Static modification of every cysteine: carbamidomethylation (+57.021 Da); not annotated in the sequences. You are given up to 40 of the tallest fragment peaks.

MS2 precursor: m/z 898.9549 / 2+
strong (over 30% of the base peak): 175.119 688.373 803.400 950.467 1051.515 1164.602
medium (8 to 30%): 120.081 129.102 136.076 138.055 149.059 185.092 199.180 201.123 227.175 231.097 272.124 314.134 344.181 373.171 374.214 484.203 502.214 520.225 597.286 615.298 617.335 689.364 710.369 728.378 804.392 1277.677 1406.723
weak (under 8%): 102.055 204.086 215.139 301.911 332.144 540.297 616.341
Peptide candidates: {"TSTTELLTFN[Deamidated]AGSVAQR": 0.98}
Modifications: deamidation on N10; Formula: C76H125N21O29; Mass error: +0.0 ppm; Explained intensity: 78%; Cleavages seen: 10 of 16; Protein match: Uncharacterized protein (AWC38_SpisGene19252, A0A2B4RH34); Protein positions: 44-60; Organism: Stylophora pistillata; Neutral mass: 1795.895 Da
Fragment assignments: immonium E at 102.055, immonium F at 120.081, y1+ at 175.119, int. LL-CO at 199.180, int. LT at 215.139, int. LL at 227.175, int. TE at 231.097, b3-H2O+ at 272.124, int. TTE-H2O at 314.134, int. TTE at 332.144, int. TEL at 344.181, b4-H2O+ at 373.171, y3+ at 374.214, b5-H2O+ at 502.214, b5+ at 520.225, b6-H2O+ at 615.298, y6+ at 617.335, y7+ at 688.373, b7-H2O+ at 728.378, y8+ at 803.400, y9+ at 950.467, y10+ at 1051.515, y11+ at 1164.602, y12+ at 1277.677, y13+ at 1406.723

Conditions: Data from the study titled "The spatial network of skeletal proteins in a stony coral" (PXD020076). Taxon: Stylophora pistillata. Conditions of this sample: material: skeleton (cleaned skeletal powder); treatment: BS3 cross-linking; extract: EDTA-insoluble skeletal organic matrix. Enzyme used for proteolysis: trypsin. Instrument used: Q Exactive HF.